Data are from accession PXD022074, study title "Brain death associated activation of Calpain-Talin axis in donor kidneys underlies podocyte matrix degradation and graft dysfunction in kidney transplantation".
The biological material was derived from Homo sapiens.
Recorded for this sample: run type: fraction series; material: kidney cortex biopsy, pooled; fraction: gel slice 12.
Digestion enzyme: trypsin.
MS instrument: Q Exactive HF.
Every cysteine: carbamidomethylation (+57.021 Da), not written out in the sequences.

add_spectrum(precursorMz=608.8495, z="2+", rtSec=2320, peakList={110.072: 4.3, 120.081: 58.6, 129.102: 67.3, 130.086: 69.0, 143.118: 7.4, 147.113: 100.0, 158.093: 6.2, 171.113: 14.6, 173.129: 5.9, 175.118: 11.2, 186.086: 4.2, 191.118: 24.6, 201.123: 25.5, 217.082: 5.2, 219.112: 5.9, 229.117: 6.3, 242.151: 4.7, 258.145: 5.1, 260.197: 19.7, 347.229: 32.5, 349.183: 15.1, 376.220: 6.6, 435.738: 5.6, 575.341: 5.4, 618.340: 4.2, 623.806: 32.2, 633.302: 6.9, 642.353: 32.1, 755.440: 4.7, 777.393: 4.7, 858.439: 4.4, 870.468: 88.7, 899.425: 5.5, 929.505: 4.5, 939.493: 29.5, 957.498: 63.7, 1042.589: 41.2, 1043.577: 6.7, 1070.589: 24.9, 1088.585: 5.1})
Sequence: VALRSDLDSLK
Confidence in the match: secure
Mods: none | Calculated mass: 1215.6823 Da | Matched intensity: 75% | Cleavages seen: 7 of 10 | Organism: Homo sapiens | Order not shown by the fragments: V1-A2, L3-R4, S5-D6
Peaks accounted for: {"y(1)-H2O": 129.102, "y(1)-NH3": 130.086, "a(2)": 143.118, "y(1)": 147.113, "b(2)": 171.113, "internal-SL-CO": 173.129, "internal-SL": 201.123, "internal-DL": 229.117, "y(2)": 260.197, "y(3)": 347.229, "b(8)^2": 435.738, "y(5)": 575.341, "b(6)": 642.353, "b(7)": 755.440, "y(7)": 777.393, "b(8)": 870.468, "a(9)": 929.505, "b(9)-H2O": 939.493, "b(9)": 957.498, "a(10)": 1042.589, "b(10)": 1070.589}